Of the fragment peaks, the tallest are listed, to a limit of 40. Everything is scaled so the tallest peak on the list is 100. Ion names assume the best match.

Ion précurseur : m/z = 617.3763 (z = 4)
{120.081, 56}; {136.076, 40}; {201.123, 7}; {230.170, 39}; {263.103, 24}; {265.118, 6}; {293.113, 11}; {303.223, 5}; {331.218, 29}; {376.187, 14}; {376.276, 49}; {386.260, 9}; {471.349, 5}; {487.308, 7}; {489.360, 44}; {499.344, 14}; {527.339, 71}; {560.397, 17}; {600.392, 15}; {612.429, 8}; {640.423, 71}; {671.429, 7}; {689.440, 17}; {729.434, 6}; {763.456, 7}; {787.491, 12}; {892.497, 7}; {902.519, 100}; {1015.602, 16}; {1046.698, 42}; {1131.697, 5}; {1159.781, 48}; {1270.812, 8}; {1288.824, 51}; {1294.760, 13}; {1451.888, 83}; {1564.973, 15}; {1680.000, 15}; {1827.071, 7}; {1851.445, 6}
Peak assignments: y1 376.276; y2 489.360; y3 560.397; y4 689.440; y5 1046.698; y6 1159.781; y7 1288.824; y8 1451.888; y9 1564.973; y10 1680.000; y11 1827.071; b1 331.218; b3 527.339; b4 640.423; b5 787.491; b6 902.519; b7 1015.602; y2-H2O 471.349; y4-H2O 671.429; y7-H2O 1270.812; a1 303.223; a3 499.344; a4 612.429; int(FD) 263.103; int(YE-CO) 265.118; int(YE) 293.113; int(LFD) 376.187; int(K(+229.16)E) 487.308; int(EIK(+229.16)) 600.392; int(EIK(+229.16)E) 729.434; int(YEIK(+229.16)) 763.456; F immonium 120.081; Y immonium 136.076; whole tag 230.170
Assignment: (+229.16)-TPVLFDIYEIK(+229.16)EAIK(+229.16) (very high)
Monoisotopic mass: 2465.4754 Da; Precursor mass error: +0.3 ppm; Bonds covered: 13 of 14; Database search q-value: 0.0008; Source protein: Annexin A11 (ANXA11, P50995); Protein positions: 272-286; Species: Homo sapiens; Residues whose order the peaks leave open: P2-V3

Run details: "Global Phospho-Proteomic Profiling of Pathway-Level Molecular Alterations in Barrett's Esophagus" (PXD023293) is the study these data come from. The origin of the sample is Homo sapiens. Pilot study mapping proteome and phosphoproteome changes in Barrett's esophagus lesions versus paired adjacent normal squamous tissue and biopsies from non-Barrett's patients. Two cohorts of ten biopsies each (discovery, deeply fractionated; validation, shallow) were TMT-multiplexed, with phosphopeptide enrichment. enzyme=trypsin. Measured on Q Exactive HF-X. Fragment peaks have been charge-reduced to 1+ wherever their charge could be determined.